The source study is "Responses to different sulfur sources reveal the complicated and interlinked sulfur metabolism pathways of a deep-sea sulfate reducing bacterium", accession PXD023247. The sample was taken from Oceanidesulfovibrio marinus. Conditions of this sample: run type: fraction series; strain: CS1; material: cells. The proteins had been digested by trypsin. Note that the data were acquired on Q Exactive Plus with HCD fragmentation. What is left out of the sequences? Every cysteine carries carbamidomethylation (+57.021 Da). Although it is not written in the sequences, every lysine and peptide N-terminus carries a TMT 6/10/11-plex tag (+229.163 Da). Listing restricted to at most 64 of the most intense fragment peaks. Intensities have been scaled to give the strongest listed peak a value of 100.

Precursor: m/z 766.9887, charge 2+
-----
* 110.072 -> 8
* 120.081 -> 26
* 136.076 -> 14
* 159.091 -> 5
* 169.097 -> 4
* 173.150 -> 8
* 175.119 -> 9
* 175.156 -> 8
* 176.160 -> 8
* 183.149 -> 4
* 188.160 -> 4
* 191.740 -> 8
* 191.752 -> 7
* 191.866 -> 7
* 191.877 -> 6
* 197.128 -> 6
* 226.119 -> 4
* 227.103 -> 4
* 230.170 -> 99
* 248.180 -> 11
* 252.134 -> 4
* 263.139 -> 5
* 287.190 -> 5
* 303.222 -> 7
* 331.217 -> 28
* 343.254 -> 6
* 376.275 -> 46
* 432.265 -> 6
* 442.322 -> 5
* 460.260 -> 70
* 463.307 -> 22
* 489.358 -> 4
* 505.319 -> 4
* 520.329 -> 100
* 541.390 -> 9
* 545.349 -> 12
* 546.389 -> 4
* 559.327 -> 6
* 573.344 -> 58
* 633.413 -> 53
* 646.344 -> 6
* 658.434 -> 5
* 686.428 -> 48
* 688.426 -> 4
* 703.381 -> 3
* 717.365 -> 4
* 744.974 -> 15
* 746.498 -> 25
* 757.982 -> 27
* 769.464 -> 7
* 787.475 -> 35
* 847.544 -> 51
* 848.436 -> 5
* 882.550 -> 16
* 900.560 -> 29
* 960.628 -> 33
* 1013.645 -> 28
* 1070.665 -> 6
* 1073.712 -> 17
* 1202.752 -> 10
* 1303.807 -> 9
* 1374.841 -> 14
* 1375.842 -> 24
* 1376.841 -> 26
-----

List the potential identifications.
TEIITLIGSK
P(correct): 99%

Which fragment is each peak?
376.28: y1 | 463.31: y2 | 520.33: y3 | 633.41: y4 | 746.50: y5 | 847.54: y6 | 960.63: y7 | 1073.71: y8 | 1202.75: y9 | 331.22: b1 | 460.26: b2 | 573.34: b3 | 686.43: b4 | 787.48: b5 | 900.56: b6 | 1013.65: b7 | 1070.67: b8 | 769.46: b5-H2O | 882.55: b6-H2O | 303.22: a1 | 432.27: a2 | 545.35: a3 | 658.43: a4 | 757.98: parent-H2O++ | 230.17: cleaved tag

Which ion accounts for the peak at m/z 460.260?
m/z 460.260 is assigned as b2, that is, the first 2 residues (TE), charge 1+.

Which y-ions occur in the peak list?
y1, y2, y3, y4, y5, y6, y7, y8 and y9.